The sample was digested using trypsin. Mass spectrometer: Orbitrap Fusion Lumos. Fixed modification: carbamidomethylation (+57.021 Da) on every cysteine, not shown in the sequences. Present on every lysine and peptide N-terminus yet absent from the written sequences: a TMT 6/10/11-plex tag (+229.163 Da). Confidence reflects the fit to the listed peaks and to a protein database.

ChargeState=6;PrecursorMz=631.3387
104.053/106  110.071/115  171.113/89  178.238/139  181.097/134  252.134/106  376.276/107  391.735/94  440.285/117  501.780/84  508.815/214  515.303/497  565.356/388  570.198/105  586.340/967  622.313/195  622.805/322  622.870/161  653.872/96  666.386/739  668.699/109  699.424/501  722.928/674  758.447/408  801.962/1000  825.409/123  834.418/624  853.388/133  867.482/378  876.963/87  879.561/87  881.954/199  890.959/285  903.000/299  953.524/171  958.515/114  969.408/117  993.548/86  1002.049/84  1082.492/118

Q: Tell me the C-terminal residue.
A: Arginine, i.e. R.

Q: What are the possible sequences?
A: VADALTQAVAHMDDLPTAMSALSDLHAYKLR
Match probability: 0.99
Competing matches: none close

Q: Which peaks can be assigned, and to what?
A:
| m/z | ion |
|---|---|
| 879.561 | y5 |
| 440.285 | y5^2+ |
| 508.815 | y6^2+ |
| 565.356 | y7^2+ |
| 622.870 | y8^2+ |
| 666.386 | y9^2+ |
| 722.928 | y10^2+ |
| 758.447 | y11^2+ |
| 801.962 | y12^2+ |
| 867.482 | y13^2+ |
| 903.000 | y14^2+ |
| 953.524 | y15^2+ |
| 1002.049 | y16^2+ |
| 515.303 | b3 |
| 586.340 | b4 |
| 699.424 | b5 |
| 653.872 | b11^2+ |
| 834.418 | b14^2+ |
| 890.959 | b15^2+ |
| 825.409 | b14-H2O^2+ |
| 881.954 | b15-H2O^2+ |
| 171.113 | internal AV |
| 104.053 | imm M |
| 110.071 | imm H |

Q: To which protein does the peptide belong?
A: Hemoglobin subunit alpha (HBA, P07405), residues 62 to 92 (other genes whose proteins hold it: 2).

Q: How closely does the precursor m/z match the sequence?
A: m/z calculated: 631.3390. Resulting error: -0.4 ppm.

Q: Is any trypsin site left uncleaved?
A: 1: after K29.

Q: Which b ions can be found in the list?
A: b3, b4, b5, b11, b14 and b15.